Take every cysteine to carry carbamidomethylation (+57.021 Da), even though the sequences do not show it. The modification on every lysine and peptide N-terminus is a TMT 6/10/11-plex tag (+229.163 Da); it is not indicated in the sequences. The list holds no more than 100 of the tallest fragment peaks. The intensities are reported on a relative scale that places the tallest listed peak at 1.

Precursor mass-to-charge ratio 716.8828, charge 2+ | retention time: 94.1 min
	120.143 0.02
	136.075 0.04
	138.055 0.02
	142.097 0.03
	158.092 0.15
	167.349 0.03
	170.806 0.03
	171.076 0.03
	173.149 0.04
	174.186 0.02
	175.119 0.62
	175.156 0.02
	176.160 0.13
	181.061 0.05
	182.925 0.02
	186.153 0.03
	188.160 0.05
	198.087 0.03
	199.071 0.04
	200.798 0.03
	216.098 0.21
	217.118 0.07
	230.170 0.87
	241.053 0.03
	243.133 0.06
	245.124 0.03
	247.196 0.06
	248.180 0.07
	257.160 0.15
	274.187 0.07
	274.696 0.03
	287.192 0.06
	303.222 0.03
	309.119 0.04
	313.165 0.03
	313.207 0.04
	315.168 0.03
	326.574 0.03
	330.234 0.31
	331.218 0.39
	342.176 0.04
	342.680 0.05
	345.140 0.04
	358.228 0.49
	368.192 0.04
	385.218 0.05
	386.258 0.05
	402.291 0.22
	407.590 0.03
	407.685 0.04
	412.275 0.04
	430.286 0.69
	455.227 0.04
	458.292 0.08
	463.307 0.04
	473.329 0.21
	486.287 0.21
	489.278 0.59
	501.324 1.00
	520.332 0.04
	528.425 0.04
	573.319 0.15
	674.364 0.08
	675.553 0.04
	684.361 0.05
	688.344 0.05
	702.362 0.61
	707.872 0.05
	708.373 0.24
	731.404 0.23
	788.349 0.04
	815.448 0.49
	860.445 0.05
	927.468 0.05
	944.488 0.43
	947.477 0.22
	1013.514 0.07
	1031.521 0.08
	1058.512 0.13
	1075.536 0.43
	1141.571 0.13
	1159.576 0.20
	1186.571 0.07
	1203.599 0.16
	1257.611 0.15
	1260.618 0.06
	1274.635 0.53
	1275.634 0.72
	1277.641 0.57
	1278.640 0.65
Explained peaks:
y1	175.12
y2	274.19
y4	489.28
y6	731.40
y7	860.45
y8	947.48
y9	1075.54
b1	358.23
b2	486.29
b3	573.32
b4	702.36
b5	815.45
b6	944.49
b7	1031.52
b8	1159.58
y1-NH3	158.09
y2-NH3	257.16
y3-NH3	385.22
y9-NH3	1058.51
b6-NH3	927.47
b7-H2O	1013.51
b8-H2O	1141.57
a1	330.23
a2	458.29
a4	674.36
precursor-H2O²⁺	707.87
precursor-NH3²⁺	708.37
int QS-H2O	198.09
int QS	216.10
int EL	243.13
int SQV	315.17
int QSE	345.14
cleaved tag	230.17
Proposed sequence: QQSELQ[Deamidated]SQVR
Conf.: 99%
Formula: C56[13C]4H102N17[15N]O22 | Monoisotopic mass: 1431.7521 Da | Cleavages seen: 9 of 9 | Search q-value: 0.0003 | Taxon: Homo sapiens

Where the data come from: The sample under study is from Homo sapiens. Recorded for this sample: material: lung tissue; clinical group: never-smoker lung adenocarcinoma without EGFR or ALK alteration; extract: tryptic peptides, high-pH reversed-phase fraction, global proteome; fraction: 7. The proteins had been digested by trypsin. The instrument in this experiment was Q Exactive; ions were fragmented by HCD.